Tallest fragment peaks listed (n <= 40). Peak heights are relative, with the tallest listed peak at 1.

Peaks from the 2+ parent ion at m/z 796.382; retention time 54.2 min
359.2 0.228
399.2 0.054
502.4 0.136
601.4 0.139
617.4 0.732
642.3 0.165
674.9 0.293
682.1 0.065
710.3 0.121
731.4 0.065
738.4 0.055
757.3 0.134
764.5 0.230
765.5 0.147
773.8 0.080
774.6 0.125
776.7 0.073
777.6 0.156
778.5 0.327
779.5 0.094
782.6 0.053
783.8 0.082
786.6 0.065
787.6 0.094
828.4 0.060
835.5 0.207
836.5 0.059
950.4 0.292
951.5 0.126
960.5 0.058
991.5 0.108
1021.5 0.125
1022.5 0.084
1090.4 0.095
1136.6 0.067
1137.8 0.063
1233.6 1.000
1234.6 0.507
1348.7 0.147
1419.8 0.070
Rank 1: TAADPDADAYVDLVR
Match confidence: 0.99
Chemical formula: C68H106N18O26
Calculated monoisotopic mass: 1590.7526 Da
Intensity explained: 79%
Cleavages seen: 10 of 14
From protein: proline dehydrogenase (JK351_00420, A0A8T5CJN6)
Explained peaks:
359.2 0.228 b4
399.2 0.054 unknown
502.4 0.136 y4
601.4 0.139 y5
617.4 0.732 y11^2
642.3 0.165 b7
674.9 0.293 y12^2
682.1 0.065 unknown
710.3 0.121 y13^2
731.4 0.065 unknown
738.4 0.055 unknown
757.3 0.134 b8
764.5 0.230 y6
765.5 0.147 y6 13C
773.8 0.080 unknown
774.6 0.125 unknown
776.7 0.073 unknown
777.6 0.156 unknown
778.5 0.327 unknown
779.5 0.094 unknown
782.6 0.053 unknown
783.8 0.082 unknown
786.6 0.065 unknown
787.6 0.094 p-18^2
828.4 0.060 b9
835.5 0.207 y7
836.5 0.059 y7 13C
950.4 0.292 y8
951.5 0.126 y8 13C
960.5 0.058 unknown
991.5 0.108 b10
1021.5 0.125 y9
1022.5 0.084 y9 13C
1090.4 0.095 b11
1136.6 0.067 y10
1137.8 0.063 unknown
1233.6 1.000 y11
1234.6 0.507 y11 13C
1348.7 0.147 y12
1419.8 0.070 y13

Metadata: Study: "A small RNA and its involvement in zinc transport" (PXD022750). The biological material was derived from Haloferax volcanii. Recorded for this sample: strain: H66; genotype: wild type; material: cells; extract: cytosolic fraction; medium: Hv-Ca medium with uracil; time: exponential phase (OD650 0.6-0.74). Digestion of the proteins employed trypsin. Mass spectrometer: LTQ Orbitrap Velos. Fragmentation method: CID. Expect fragment mass errors of up to 0.5 m/z.